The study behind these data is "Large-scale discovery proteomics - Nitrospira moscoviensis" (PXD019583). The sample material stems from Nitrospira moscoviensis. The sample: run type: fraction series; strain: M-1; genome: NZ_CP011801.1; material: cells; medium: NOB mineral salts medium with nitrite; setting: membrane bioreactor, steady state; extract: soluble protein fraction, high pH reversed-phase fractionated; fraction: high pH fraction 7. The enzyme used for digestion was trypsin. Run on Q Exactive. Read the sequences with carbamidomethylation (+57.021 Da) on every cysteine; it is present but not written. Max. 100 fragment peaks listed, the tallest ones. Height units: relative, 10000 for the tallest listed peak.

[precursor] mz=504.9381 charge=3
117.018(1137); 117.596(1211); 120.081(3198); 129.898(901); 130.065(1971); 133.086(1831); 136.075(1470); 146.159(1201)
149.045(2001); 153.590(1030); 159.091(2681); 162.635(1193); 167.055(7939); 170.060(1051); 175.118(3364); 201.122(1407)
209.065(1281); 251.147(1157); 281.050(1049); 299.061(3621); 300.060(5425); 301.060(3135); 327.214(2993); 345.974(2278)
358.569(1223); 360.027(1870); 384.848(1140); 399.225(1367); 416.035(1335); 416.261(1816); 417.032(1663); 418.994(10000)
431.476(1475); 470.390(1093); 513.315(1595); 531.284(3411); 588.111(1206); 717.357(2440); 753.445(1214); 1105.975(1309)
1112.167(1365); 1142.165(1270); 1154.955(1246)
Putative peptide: DLRKPWWDQIR [99%]
PTMs: none
Molecular formula: C70H105N21O17
Calculated mass: 1511.7997 Da
Precursor error: -4.8 ppm
Explained intensity: 18%
Cleavages seen: 5 of 10
Protein: Acetolactate synthase (ilvI, A0A0K2G8J7)
Position in protein: 342-352
Protein's organism: Nitrospira moscoviensis
Measured neutral mass: 1511.792 Da
Identified fragments: 159.091 W immonium, 175.118 y1, 201.122 a2, 416.261 y3, 513.315 b4, 531.284 y4, 717.357 y5